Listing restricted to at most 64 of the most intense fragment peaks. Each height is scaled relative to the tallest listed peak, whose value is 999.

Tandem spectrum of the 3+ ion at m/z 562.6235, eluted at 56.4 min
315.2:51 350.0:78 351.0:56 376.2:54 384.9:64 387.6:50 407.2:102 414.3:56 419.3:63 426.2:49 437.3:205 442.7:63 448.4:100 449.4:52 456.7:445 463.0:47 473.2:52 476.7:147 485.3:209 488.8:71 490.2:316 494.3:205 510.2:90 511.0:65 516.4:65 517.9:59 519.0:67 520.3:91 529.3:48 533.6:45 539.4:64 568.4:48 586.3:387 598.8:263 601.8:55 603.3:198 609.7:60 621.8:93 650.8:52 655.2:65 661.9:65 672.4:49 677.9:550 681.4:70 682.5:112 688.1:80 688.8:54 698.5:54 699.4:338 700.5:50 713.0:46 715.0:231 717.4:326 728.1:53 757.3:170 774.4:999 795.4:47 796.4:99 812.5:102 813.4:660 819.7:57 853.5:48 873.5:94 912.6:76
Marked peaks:
- y3+ +NDK, 376.2
- y4+ +N, 490.2
- y5+ +I, 603.3
- y6+ +N, 717.4
- y7+ +G, 774.4
- y8+ +V, 873.5
- y8++, 437.3
- y9++ +N, 494.3
- b2+ +WQ, 315.2
- b3+ +V, 414.3
- b6+ +TAI, 699.4
- b7+ +N, 813.4
- b7++, 407.2
- b8+ +V, 912.6
- b8++, 456.7
- b11++ +GNI, 598.8
- y4-NH3+, 473.2
- y7-NH3+, 757.3
- b6-H2O+, 681.4
- b7-H2O+, 795.4
- b7-NH3+, 796.4
- b9++ or y9-H2O++, 485.3
- b5+ or y11++, 586.3
- b6+ 13C, 700.5
Match: WQVTAINVGNINNDK, confident, 99%
Molecular formula: C73H116N22O24 | Theoretical neutral mass: 1684.8533 Da | Precursor mass error: -2.7 ppm | Matched intensity: 62% | Backbone bonds with an ion: 9 of 14 | Measured neutral mass: 1684.849 Da

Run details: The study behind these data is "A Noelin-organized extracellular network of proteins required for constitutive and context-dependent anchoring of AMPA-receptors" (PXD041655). Species in the dataset: Mus musculus and Rattus norvegicus. Sample details: method: Orbitrap Elite, nanoLC-MS/MS, CID top-10, positive; genotype: Noelin-1/2/3 triple knockout; treatment: affinity purification with anti-GluA1-4 antibody mix. Digested with trypsin. Fragmentation was carried out by CID. The fragment scans are low resolution (about ±0.5 m/z).